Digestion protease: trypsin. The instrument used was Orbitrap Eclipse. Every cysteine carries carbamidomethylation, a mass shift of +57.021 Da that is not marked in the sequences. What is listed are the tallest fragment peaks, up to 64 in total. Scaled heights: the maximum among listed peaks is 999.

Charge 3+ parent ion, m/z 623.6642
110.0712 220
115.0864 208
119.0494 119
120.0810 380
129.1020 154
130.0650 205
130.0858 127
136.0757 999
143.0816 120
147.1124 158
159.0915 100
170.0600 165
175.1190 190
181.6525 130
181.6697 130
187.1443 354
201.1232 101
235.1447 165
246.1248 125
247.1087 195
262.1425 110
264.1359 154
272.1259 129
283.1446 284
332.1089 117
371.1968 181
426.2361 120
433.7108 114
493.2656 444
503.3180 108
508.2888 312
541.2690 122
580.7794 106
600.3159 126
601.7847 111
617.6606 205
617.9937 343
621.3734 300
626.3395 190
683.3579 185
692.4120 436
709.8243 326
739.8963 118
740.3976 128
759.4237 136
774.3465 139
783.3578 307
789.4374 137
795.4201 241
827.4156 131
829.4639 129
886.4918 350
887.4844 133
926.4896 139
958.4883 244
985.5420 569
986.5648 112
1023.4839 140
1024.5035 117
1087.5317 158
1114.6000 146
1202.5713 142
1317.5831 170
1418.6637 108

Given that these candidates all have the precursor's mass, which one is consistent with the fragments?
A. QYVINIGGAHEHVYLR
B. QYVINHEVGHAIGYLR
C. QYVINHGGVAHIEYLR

Answer: B
In terms of matched b and y ions, the counts are 5 for A, 11 for B and 6 for C.

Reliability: firm
Labelled peaks: 110.0712 = Imm-H; 136.0757 = Imm-Y; 175.1190 = y1; 264.1359 = a2; 433.7108 = b7-H2O++; 508.2888 = y4; 580.7794 = b10-NH3++; 600.3159 = b5-H2O; 617.6606 = prec-H2O+++; 617.9937 = prec-NH3+++; 621.3734 = y5; 626.3395 = y11++; 683.3579 = y12++; 692.4120 = y6; 739.8963 = y13++; 740.3976 = y13++ isotope; 789.4374 = y14++; 829.4639 = y7; 886.4918 = y8; 1023.4839 = b9-NH3; 1114.6000 = y10
Likely also present: AAYFTDDEYYEKLDK (3+), giving 143.0816 = b2; 147.1124 = y1; 262.1425 = y2; 503.3180 = y4; 958.4883 = y7; 1087.5317 = y8; 1317.5831 = y10